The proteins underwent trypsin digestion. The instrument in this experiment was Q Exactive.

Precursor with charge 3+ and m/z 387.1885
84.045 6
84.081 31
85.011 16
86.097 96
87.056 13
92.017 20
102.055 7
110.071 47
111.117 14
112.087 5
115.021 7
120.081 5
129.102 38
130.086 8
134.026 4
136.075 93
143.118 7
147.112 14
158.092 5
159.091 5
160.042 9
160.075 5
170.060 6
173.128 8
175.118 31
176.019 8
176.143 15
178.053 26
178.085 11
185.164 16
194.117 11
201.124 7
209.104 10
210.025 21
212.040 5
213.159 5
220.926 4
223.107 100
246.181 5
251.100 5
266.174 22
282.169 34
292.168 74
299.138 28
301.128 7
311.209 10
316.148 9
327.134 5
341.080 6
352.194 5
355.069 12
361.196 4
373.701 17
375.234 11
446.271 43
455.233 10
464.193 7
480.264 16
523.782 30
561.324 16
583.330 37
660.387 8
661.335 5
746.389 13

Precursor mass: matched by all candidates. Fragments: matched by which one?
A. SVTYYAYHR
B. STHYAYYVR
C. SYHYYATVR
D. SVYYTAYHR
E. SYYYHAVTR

E fits best.

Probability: 0.99
Fragment ions:
- 175.118: y1+
- 375.234: y3+
- 446.271: y4+
- 583.330: y5+
- 292.168: y5++
- 746.389: y6+
- 373.701: y6++
- 455.233: y7++
- 251.100: b2+
- 158.092: y1-NH3+
- 223.107: a2+
- 173.128: VT-CO internal
- 201.124: VT internal
- 209.104: HA internal
- 299.138: YY-CO internal
- 301.128: YH internal
- 327.134: YY internal
- 464.193: YYH internal
- 110.071: imm. H
- 112.087: imm. R-NH3
- 136.075: imm. Y